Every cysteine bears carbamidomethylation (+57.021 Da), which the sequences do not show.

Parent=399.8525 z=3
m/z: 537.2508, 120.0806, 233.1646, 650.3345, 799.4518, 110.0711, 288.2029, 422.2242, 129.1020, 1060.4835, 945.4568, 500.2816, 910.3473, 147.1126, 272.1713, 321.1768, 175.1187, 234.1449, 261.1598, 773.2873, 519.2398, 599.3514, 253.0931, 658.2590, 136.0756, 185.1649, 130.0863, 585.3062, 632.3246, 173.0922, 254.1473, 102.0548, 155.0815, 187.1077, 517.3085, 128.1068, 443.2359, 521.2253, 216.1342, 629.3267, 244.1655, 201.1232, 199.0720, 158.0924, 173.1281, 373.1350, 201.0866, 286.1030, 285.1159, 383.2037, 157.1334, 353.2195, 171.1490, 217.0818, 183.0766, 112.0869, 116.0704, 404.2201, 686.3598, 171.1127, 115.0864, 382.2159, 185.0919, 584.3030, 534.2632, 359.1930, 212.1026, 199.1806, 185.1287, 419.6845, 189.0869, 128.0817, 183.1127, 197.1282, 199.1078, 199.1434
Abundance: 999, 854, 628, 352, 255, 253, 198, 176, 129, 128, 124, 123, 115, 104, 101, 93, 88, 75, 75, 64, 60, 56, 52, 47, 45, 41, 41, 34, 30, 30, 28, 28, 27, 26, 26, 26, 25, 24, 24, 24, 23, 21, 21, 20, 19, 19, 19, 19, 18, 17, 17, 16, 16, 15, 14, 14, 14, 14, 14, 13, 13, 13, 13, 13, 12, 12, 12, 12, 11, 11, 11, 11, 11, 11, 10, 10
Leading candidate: HDCRPEDLR
Estimated confidence: confident
Modifications: only the fixed ones
Precursor mass error: +0.0 ppm
Matched intensity: 17%
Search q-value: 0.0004
Precursor neutral mass: 1196.536 Da
Order not shown by the fragments: C3-R4, P5-D7
What each peak is: 110.0711 is H immonium, 288.2029 is y2, 1060.4835 is y8, 945.4568 is y7, 910.3473 is b7, 175.1187 is y1, 253.0931 is b2, 102.0548 is E immonium, 629.3267 is y5, 158.0924 is y1-NH3, 285.1159 is b4++, 112.0869 is R-NH3 immonium

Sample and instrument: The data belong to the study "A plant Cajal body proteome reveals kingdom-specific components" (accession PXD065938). This sample is of Nicotiana benthamiana origin. Recorded for this sample: material: leaf nuclear fractions and isolated Cajal bodies; extract: fluorescence-activated sorted nuclei and particles, crosslink reversed; method: label-free, Orbitrap Exploris 480, top20 HCD; pooled peak list. The protein sample was treated with trypsin for digestion. These are deconvoluted peaks, so an ion of higher charge, the precursor included, can appear at its 1+ m/z.